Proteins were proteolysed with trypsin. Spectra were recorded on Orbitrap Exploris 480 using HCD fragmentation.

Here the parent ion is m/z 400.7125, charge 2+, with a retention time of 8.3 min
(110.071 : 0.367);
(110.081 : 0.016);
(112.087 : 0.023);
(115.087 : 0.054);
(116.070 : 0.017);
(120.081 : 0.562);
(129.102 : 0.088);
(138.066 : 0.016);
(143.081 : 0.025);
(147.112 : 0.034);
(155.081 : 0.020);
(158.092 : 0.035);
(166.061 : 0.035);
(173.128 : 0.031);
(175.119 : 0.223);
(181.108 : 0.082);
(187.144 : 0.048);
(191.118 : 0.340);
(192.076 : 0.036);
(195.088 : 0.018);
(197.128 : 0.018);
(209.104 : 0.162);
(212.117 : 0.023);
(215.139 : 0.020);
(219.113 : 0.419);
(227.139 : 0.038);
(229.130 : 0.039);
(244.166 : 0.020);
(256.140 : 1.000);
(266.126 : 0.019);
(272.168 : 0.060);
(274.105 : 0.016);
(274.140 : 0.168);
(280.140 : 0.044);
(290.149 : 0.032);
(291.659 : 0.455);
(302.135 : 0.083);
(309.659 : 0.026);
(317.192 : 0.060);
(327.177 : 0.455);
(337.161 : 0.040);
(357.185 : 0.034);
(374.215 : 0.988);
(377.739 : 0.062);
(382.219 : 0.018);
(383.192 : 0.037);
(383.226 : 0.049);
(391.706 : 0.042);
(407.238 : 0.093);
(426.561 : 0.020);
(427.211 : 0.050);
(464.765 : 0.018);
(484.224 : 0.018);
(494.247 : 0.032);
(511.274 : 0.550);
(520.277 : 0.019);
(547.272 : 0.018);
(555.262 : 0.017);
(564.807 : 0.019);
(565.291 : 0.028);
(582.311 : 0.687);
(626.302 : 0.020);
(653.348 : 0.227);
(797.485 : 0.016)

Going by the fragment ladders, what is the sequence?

The precursor ion at m/z 400.7125 carries charge 2+, so its neutral mass is 799.410 Da.

The y series goes from the C-terminus, and its starting value is water plus a proton (19.018):
y1 175.119: +156.101 = R
y3 317.192: +142.073 = possibly A + A
y4 374.215: +57.023 = G
y5 511.274: +137.059 = H
y6 582.311: +71.037 = A
y7 653.348: +71.037 = A
Spacing between the final y ion and MH+: 147.07 = F

Starting from a proton (1.007), the b series reads from the N-terminus:
b2 219.113: +218.106 = possibly A + F (order not shown)
b3 290.149: +71.036 = A
b4 427.211: +137.062 = H
b(n) 555.262: +128.051 = possibly Q, or A + G (order not shown)
b(n) 626.302: +71.040 = A
Taking water and the last b ion from MH+ leaves 156.11 = R

Joining the ladders at b 555.262 and y 317.192: 71.03 = A

This spectrum was matched to FAAHGAAR, which has a computed mass of 799.409 Da.

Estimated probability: 0.99
What each peak is:
110.071	immonium H
112.087	immonium R-NH3
115.087	int AA-CO
120.081	immonium F
143.081	int AA
158.092	y1-NH3
175.119	y1
181.108	int AH-CO
191.118	a2
195.088	int HG
209.104	int AH
219.113	b2
229.130	y2-NH3
256.140	y5²⁺
266.126	int AHG
280.140	int AAH
290.149	b3
291.659	y6²⁺
317.192	y3
327.177	y7²⁺
337.161	int AAHG
357.185	y4-NH3
374.215	y4
391.706	prec-H2O²⁺
427.211	b4
494.247	y5-NH3
511.274	y5
555.262	b6
582.311	y6
626.302	b7
653.348	y7